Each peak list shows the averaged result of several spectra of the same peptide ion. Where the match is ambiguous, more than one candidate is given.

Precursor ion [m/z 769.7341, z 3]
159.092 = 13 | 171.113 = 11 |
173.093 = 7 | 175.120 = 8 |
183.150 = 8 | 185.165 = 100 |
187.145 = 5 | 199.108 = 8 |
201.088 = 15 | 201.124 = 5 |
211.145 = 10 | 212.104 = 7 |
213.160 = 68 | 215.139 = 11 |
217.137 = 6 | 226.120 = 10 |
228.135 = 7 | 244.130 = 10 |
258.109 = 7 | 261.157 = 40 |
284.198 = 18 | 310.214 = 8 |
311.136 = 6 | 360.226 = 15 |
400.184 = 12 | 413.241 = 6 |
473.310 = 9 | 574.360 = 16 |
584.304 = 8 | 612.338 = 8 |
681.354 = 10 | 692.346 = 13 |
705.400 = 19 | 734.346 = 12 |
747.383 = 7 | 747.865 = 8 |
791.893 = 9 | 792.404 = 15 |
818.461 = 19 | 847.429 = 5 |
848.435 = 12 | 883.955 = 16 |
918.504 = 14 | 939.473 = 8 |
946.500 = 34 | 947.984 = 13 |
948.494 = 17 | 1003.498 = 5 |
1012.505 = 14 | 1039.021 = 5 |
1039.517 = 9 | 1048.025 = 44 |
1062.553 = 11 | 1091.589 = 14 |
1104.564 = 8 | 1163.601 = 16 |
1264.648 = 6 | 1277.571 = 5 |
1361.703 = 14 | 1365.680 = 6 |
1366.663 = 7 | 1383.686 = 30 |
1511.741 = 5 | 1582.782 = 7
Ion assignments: [(185.165, "a2"), (213.160, "b2"), (1048.025, "y19++"), (261.157, "y2"), (1383.686, "y12"), (705.400, "y6"), (284.198, "b3"), (948.494, "y17++ isotope"), (883.955, "y16++"), (574.360, "y5"), (792.404, "y14++ isotope"), (201.088, "internal-AE"), (360.226, "y3"), (1012.505, "y18++"), (692.346, "y12++"), (947.984, "y17++"), (848.435, "y15++"), (400.184, "internal-AEQA"), (215.139, "internal-TL"), (171.113, "internal-PT-CO"), (226.120, "internal-QP"), (244.130, "y2-NH3"), (473.310, "y4"), (791.893, "y14++"), (1039.517, "y19-NH3++"), (1104.564, "y20++"), (199.108, "internal-PT"), (747.865, "y13-NH3++"), (939.473, "y17-NH3++"), (612.338, "b6"), (1582.782, "y14"), (173.093, "internal-AE-CO"), (1366.663, "y12-NH3"), (258.109, "internal-EQ"), (413.241, "b4"), (1365.680, "y12-H2O"), (1039.021, "y19-H2O++"), (187.145, "internal-TL-CO"), (1003.498, "y18-H2O++"), (1511.741, "y13")]
Call: VLAEQALAQPTTDELMTLVNK plus a sodium ion in place of a proton (+21.982 Da), site not determined
Confidence in the match: 99%
Also possible: none close

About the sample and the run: Sample source (organism): Escherichia coli. Precursors were fragmented using HCD.